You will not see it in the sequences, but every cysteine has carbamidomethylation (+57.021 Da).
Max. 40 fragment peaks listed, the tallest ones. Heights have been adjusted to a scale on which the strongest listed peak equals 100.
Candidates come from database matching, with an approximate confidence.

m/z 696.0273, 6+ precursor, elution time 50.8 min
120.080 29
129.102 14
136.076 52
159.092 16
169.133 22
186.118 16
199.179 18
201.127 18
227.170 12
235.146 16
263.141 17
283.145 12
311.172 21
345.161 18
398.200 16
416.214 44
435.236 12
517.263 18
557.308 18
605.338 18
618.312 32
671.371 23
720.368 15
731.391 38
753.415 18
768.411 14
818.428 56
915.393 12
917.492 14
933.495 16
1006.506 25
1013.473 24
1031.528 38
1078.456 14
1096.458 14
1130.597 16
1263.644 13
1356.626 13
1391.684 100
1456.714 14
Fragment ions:
| m/z | ion |
|---|---|
| 416.214 | y4 |
| 517.263 | y5 |
| 618.312 | y6 |
| 731.391 | y7 |
| 818.428 | y8 |
| 917.492 | y9 |
| 1031.528 | y10 |
| 1130.597 | y11 |
| 671.371 | b6 |
| 933.495 | b8 |
| 1263.644 | b11 |
| 129.102 | y1-H2O |
| 398.200 | y4-H2O |
| 605.338 | y12-H2O++ |
| 720.368 | y14-H2O++ |
| 753.415 | b7-NH3 |
| 199.179 | a2 |
| 235.146 | internal VY-CO |
| 263.141 | internal VY |
| 311.172 | internal PVN |
| 345.161 | internal CAL |
| 120.080 | immonium F |
| 136.076 | immonium Y |
| 159.092 | immonium W |
Rank 1: LLTQNTVYVCALLVIFYEDKSGWETPVNVSLTTPDGK, highly likely, 90%
Mods: only the fixed ones; Elemental formula: C190H296N44O59S; Precursor error: -0.8 ppm; Backbone bonds with an ion: 11 of 36; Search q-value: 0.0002; Source protein: Dimeric phloem specific lectin PP2 (E5676_scaffold302G00020, A0A5D3CK31); Order taken from the database: L1-T6, V7-Y8, V9-A11, L12-P26, P34-K37

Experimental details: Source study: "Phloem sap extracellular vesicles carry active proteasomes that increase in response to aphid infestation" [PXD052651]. Species sampled: Cucumis melo var. momordica. Conditions of this sample: material: phloem sap extracellular vesicles. Protein digestion was performed with trypsin. MS/MS acquired on TripleTOF 5600.